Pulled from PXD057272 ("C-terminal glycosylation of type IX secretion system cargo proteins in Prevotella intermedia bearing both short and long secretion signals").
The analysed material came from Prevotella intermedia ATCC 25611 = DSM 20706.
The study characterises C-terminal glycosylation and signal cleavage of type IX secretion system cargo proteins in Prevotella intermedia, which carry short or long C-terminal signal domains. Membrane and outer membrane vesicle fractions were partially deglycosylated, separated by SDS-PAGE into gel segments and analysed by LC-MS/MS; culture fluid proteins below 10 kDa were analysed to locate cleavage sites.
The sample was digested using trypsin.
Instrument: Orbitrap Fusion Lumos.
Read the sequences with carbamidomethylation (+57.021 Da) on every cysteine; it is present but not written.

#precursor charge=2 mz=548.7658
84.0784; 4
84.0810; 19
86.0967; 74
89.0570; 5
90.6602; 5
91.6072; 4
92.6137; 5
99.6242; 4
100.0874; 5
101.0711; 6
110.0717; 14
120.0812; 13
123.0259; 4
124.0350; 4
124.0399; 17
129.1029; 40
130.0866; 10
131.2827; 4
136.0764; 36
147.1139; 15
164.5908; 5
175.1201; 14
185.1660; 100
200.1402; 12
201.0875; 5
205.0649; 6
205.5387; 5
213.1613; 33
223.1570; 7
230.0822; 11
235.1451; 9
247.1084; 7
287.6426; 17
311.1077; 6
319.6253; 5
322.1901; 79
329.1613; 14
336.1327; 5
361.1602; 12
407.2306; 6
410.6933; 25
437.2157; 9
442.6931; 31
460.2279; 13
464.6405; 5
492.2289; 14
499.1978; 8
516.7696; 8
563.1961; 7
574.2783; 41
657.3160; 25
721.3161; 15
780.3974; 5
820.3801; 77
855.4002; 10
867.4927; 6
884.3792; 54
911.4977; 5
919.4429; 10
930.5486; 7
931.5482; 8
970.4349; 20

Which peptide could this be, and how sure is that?
LVYM(ox)HDFR - 0.99

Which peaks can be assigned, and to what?
L/I immonium at 86.10 | H immonium at 110.07 | F immonium at 120.08 | Y immonium at 136.08 | y(1) at 175.12 | a(2) at 185.17 | b(2) at 213.16 | y(4)²⁺ at 287.64 | internal YM(ox) at 311.11 | y(2) at 322.19 | y(5)-CH4SO²⁺ at 329.16 | y(5)²⁺ at 361.16 | y(6)-CH4SO²⁺ at 410.69 | y(3) at 437.22 | y(6)²⁺ at 442.69 | y(7)-CH4SO²⁺ at 460.23 | y(7)²⁺ at 492.23 | parent-CH4SO²⁺ at 516.77 | internal YM(ox)HD at 563.20 | y(4) at 574.28 | y(5)-CH4SO at 657.32 | y(5) at 721.32 | y(6)-CH4SO at 820.38 | y(6) at 884.38